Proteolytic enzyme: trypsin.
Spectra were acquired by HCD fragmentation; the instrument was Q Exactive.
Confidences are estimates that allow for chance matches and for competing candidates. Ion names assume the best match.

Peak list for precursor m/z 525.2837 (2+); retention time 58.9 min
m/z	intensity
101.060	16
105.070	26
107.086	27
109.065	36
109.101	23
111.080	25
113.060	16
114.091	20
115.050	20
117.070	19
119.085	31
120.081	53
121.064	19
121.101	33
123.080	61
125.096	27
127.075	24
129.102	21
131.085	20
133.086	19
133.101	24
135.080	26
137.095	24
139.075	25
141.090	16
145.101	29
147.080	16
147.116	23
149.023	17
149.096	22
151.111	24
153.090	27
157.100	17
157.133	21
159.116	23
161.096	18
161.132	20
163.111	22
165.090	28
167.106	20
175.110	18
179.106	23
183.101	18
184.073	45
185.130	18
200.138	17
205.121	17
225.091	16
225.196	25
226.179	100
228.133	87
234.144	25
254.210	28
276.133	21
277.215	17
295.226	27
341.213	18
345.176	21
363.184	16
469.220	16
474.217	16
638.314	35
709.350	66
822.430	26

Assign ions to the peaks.
234.144 [y2], 363.184 [y3], 638.314 [y5], 709.350 [y6], 822.430 [y7], 115.050 [b1], 228.133 [b2], 341.213 [b3], 129.102 [y1-H2O], 345.176 [y3-H2O], 474.217 [y4-NH3], 200.138 [a2], 120.081 [F immonium]

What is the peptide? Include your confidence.
(carb)-ALLAFQESK
Match confidence: probable, 85%
Close rivals: nothing close